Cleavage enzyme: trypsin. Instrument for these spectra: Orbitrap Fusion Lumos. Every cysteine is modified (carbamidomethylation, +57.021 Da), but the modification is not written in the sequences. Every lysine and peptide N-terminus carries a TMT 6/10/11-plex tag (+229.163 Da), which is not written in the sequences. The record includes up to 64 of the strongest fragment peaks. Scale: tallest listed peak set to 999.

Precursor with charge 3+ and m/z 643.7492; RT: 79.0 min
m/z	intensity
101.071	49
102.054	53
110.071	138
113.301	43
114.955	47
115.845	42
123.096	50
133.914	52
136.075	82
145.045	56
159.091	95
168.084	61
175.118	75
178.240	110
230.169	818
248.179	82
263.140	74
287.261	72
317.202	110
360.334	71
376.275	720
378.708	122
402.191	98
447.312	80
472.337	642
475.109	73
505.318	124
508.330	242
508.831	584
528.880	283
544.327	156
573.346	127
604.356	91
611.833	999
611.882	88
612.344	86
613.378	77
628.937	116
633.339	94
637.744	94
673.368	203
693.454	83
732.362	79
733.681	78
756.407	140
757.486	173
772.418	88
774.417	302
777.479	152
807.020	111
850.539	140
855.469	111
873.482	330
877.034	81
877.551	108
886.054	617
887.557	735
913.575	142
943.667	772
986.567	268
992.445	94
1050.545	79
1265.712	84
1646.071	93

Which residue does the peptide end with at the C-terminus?
Residue: lysine (K).

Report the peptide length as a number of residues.
It contains 11 residues.

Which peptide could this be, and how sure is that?
SVQETVLPIKK (prob. 99%)

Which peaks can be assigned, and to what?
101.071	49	Imm-Q
102.054	53	Imm-E
110.071	138	n/a
113.301	43	n/a
114.955	47	n/a
115.845	42	n/a
123.096	50	n/a
133.914	52	n/a
136.075	82	n/a
145.045	56	n/a
159.091	95	n/a
168.084	61	n/a
175.118	75	n/a
178.240	110	n/a
230.169	818	whole tag
248.179	82	n/a
263.140	74	n/a
287.261	72	n/a
317.202	110	b1
360.334	71	n/a
376.275	720	y1
378.708	122	n/a
402.191	98	n/a
447.312	80	n/a
472.337	642	y4(2+)
475.109	73	n/a
505.318	124	n/a
508.330	242	n/a
508.831	584	n/a
528.880	283	y5(2+)
544.327	156	b3
573.346	127	n/a
604.356	91	n/a
611.833	999	n/a
611.882	88	n/a
612.344	86	n/a
613.378	77	n/a
628.937	116	y7(2+)
633.339	94	n/a
637.744	94	precursor-H2O(3+)
673.368	203	b4
693.454	83	y8(2+)
732.362	79	n/a
733.681	78	n/a
756.407	140	b5-H2O
757.486	173	y9(2+)
772.418	88	n/a
774.417	302	b5
777.479	152	b10(2+)
807.020	111	y10(2+)
850.539	140	n/a
855.469	111	b6-H2O
873.482	330	b6
877.034	81	n/a
877.551	108	n/a
886.054	617	n/a
887.557	735	n/a
913.575	142	n/a
943.667	772	y4
986.567	268	b7
992.445	94	n/a
1050.545	79	n/a
1265.712	84	n/a
1646.071	93	n/a

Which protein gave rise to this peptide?
Methyl-CpG-binding protein 2 (MECP2, A0ABI7VSL7), residues 307 to 317.

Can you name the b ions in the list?
b1, b3, b4, b5, b6, b7 and b10.